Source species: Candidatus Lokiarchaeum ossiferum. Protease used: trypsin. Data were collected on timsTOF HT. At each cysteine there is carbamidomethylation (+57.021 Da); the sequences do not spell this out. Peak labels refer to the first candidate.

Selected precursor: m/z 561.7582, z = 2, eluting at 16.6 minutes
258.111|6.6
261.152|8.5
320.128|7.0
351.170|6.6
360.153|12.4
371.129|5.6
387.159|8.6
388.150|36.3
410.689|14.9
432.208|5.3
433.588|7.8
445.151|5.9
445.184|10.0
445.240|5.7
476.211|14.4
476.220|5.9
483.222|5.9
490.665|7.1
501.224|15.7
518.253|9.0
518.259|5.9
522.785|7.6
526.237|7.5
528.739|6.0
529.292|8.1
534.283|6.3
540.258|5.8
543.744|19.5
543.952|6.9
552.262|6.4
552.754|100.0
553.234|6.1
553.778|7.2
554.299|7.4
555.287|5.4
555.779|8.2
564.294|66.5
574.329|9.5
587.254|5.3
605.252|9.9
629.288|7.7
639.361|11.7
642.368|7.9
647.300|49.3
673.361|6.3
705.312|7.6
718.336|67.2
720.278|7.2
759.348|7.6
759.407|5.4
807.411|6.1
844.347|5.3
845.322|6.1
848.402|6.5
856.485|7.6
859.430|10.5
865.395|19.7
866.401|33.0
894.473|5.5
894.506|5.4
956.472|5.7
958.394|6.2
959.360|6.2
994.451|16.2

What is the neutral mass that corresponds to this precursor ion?
It comes to 1121.502 Da, via (m/z − 1.00728) × 2.

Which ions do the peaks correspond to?
- b2, 258.111
- y2, 261.152
- b3-H2O, 387.159
- b3-NH3, 388.150
- b4, 476.211
- y4-NH3, 501.224
- y4, 518.259
- parent-H2O++, 552.754
- parent-NH3++, 553.234
- b5-H2O, 587.254
- b5, 605.252
- y5-H2O, 629.288
- y5, 647.300
- y6, 718.336
- b7-H2O, 844.347
- b7-NH3, 845.322
- y7, 865.395
- b8-H2O, 958.394
- b8-NH3, 959.360
- y8, 994.451

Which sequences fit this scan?
QEFAEQENK, 99%

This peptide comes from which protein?
Uncharacterized protein (NEF87_000605, A0ABY6HLE5), residues 293 to 301.

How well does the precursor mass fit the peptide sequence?
The computed m/z is 561.7567; the error is therefore +2.6 ppm.